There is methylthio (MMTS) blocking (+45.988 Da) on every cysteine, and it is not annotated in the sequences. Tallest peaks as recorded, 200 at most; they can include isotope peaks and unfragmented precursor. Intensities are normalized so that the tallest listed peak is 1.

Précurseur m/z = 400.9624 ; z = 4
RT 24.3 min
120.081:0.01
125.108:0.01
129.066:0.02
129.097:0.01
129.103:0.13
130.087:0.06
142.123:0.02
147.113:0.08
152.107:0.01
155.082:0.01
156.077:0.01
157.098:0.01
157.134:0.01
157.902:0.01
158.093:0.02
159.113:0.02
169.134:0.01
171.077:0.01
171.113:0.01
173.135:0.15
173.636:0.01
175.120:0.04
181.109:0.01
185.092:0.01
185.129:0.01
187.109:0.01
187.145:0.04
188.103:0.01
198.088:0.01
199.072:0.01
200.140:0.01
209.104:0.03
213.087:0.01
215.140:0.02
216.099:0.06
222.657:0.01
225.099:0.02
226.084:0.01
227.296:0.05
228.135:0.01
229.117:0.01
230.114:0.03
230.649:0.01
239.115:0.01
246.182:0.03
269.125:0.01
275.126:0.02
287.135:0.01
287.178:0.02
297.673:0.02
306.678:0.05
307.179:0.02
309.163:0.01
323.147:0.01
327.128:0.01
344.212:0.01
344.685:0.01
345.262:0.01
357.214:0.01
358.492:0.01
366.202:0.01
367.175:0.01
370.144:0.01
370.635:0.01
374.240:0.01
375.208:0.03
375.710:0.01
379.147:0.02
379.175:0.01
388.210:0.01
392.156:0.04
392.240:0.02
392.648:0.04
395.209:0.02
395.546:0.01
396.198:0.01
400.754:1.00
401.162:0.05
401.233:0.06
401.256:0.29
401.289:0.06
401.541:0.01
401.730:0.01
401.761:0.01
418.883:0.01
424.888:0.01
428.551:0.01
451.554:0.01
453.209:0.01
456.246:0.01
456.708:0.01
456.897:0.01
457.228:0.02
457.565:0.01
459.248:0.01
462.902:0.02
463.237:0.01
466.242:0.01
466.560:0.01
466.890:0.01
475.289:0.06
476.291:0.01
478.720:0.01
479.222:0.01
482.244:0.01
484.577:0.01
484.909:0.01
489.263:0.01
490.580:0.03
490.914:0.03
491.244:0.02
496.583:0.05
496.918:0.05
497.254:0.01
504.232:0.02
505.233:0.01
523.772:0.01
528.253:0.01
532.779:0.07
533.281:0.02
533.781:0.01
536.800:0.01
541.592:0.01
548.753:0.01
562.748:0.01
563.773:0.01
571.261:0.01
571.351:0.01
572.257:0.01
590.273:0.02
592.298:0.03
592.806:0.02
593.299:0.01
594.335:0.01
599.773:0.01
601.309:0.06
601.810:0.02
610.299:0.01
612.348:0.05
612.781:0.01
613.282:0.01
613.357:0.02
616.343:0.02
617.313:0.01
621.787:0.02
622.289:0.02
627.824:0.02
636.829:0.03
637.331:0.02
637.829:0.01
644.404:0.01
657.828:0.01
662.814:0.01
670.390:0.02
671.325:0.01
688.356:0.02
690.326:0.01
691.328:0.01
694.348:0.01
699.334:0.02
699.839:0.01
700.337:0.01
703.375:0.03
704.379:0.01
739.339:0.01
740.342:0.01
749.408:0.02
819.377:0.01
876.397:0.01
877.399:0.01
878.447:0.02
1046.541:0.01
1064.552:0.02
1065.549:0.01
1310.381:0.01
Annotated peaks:
147.113,y1 +K
246.182,y2 +V
374.240,y3 +Q
475.289,y4 +T
612.348,y5 +H
306.678,y5++
749.408,y6 +H
375.208,y6++
878.447,y7 +E
489.263,y8++ +V
1064.552,y9 +S
532.779,y9++
601.309,y10++ +H
636.829,y11++ +A
424.888,y11+++
462.902,y12+++ +N
496.583,y13+++ +T
215.140,b2 +LT
563.773,b10++
129.103,y1-H2O
130.087,y1-NH3
357.214,y3-NH3
594.335,y5-H2O
297.673,y5-H2O++
366.202,y6-H2O++
1046.541,y9-H2O
523.772,y9-H2O++
592.298,y10-H2O++
627.824,y11-H2O++
187.145,a2
269.125,int(TNA-H2O)
287.135,int(TNA)
323.147,int(NAH)
367.175,int(HTQ)
453.209,int(HSVE)
466.242,int(HTQV)
504.232,int(HHTQ)
307.179,y5++ isotope
375.710,y6++ isotope
463.237,y12+++ isotope
476.291,y4 isotope
496.918,y13+++ isotope
497.254,y13+++ 2nd isotope
505.233,int(HHTQ) isotope
533.281,y9++ isotope
533.781,y9++ 2nd isotope
592.806,y10-H2O++ isotope
601.810,y10++ isotope
613.357,y5 isotope
637.331,y11++ isotope
637.829,y11++ 2nd isotope
1065.549,y9 isotope
Top candidate: LTNAHSVEHHTQVK - fairly confident
Modified residues: none
Elemental formula: C68H109N23O22
Theoretical neutral mass: 1599.8118 Da
Share of listed intensity explained: 29%
Neutral mass: 1599.820 Da

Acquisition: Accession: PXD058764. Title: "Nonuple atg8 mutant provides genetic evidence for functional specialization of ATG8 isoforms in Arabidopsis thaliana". organism=Arabidopsis thaliana. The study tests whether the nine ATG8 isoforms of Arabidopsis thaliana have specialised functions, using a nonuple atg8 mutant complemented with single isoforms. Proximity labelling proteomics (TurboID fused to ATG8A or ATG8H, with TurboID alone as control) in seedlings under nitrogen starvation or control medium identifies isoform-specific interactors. The sample: strain: Col-0; material: seedlings, 7-day-old; extract: streptavidin pull-down of biotinylated proteins, on-bead trypsin digest. Proteolytic enzyme: trypsin. The instrument was Orbitrap Exploris 480, and the fragmentation method was HCD.